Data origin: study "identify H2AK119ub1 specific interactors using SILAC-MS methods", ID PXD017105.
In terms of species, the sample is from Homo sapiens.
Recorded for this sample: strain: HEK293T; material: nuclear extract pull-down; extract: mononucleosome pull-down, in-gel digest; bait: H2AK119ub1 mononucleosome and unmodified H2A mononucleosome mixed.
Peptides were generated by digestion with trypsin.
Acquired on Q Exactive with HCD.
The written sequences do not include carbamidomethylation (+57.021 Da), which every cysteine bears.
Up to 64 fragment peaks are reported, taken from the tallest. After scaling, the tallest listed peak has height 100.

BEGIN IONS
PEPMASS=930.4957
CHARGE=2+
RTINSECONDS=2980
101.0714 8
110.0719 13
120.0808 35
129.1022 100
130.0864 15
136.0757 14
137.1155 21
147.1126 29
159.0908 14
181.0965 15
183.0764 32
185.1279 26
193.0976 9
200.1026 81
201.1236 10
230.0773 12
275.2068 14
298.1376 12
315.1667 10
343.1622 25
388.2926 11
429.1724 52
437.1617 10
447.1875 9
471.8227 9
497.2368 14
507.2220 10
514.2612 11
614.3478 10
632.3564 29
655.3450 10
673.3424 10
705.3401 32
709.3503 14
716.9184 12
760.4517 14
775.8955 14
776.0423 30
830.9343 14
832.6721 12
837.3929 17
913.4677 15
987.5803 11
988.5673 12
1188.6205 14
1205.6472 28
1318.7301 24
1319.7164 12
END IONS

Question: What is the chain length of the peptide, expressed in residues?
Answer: 15 residues in total.

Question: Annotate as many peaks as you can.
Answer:
147.11	y1 +K
275.21	y2 +K
388.29	y3 +L
632.36	y5 +DE
760.45	y6 +K
987.58	y8 +NI
1205.65	y9 +W[+31.9898]
1318.73	y10 +I
830.93	y13^2 +NDL
200.10	b2 +AQ
429.17	b4 +ND
655.35	b6 +LI
129.10	y1-18
130.09	y1-17
614.35	y5-18
1188.62	y9-17
183.08	b2-17
230.08	int(ND)
343.16	int(NDL)
101.07	imm. Q
159.09	imm. W

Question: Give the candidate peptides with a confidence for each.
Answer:
1) AQNDLIW[+31.9898]NIKDELKK (confidence 90%)

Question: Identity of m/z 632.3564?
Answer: The annotation at m/z 632.3564 is y5, which stands for the last 5 residues (DELKK), charge 1+.

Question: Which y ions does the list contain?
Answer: y1, y2, y3, y5, y6, y8, y9, y10 and y13.

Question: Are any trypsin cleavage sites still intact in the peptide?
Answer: The enzyme failed to cut after K10 and K14, giving a count of 2.